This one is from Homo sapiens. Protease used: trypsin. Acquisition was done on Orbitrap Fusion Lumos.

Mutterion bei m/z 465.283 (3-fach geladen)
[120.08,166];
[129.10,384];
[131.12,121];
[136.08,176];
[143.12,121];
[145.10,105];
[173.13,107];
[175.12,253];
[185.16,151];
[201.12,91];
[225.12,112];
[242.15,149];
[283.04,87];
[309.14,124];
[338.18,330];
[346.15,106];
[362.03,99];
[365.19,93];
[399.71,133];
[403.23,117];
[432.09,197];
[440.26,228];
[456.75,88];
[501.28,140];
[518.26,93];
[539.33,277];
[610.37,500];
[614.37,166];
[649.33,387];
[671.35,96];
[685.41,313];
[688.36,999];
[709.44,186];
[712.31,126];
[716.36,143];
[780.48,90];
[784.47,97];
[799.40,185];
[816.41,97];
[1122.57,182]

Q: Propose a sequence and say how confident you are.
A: KVLC[Carbamidomethyl]LAVAVGHVK - 99%

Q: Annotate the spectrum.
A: 610.37 -> y6; 129.10 -> y1-H2O; 685.41 -> b6; 539.33 -> y5; 440.26 -> y4; 709.44 -> y7; 614.37 -> b5; 242.15 -> internal-AVA; 501.28 -> b4; 784.47 -> b7; 365.19 -> internal-AVGH; 780.48 -> y8

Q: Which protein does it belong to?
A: Large ribosomal subunit protein uL1 (RPL10A, P62906), residues 161 to 173.